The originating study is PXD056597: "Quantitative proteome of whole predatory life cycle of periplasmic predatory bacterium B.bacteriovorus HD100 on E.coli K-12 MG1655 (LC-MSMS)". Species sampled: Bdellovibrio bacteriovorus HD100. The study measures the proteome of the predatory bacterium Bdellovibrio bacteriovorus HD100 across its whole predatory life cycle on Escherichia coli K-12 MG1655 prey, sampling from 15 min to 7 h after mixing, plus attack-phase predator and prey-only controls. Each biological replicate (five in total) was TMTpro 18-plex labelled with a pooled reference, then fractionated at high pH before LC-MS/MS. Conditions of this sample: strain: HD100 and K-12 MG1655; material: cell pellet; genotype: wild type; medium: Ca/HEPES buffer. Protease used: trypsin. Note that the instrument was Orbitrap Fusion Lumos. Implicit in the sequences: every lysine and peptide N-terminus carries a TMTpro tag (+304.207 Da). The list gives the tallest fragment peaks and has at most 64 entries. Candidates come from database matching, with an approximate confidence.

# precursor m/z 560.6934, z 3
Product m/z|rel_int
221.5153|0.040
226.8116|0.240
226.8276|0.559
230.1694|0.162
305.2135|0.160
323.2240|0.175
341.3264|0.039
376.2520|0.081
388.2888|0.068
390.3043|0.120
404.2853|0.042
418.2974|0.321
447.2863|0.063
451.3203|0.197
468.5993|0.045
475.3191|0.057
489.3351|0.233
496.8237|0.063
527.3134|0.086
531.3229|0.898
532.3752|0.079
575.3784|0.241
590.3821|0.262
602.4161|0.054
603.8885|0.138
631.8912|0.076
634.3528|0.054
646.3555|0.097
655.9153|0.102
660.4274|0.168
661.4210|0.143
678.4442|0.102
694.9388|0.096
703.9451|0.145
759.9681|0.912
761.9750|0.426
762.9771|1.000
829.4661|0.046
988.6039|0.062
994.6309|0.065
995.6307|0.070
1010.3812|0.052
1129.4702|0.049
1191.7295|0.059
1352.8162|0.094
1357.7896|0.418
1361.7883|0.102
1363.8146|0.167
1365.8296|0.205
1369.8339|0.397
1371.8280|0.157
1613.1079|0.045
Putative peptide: LALKDGLSVR
Estimated confidence: 99%
Calculated monoisotopic mass: 1679.0591 Da; Precursor mass error: -0.4 ppm; Cleavages seen: 8 of 9; Protein's organism: Bdellovibrio bacteriovorus; Observed mass: 1679.058 Da
Identified fragments:
  305.21 cleaved tag
  390.30 a(1)
  418.30 b(1)
  489.34 b(2)
  531.32 y(5)
  575.38 b(5) 2+
  602.42 b(3)
  603.89 b(6) 2+
  631.89 y(9) 2+
  646.36 y(6)
  660.43 b(7) 2+
  661.42 LKD internal
  694.94 b(8)-H2O 2+
  703.95 b(8) 2+
  1191.73 y(8)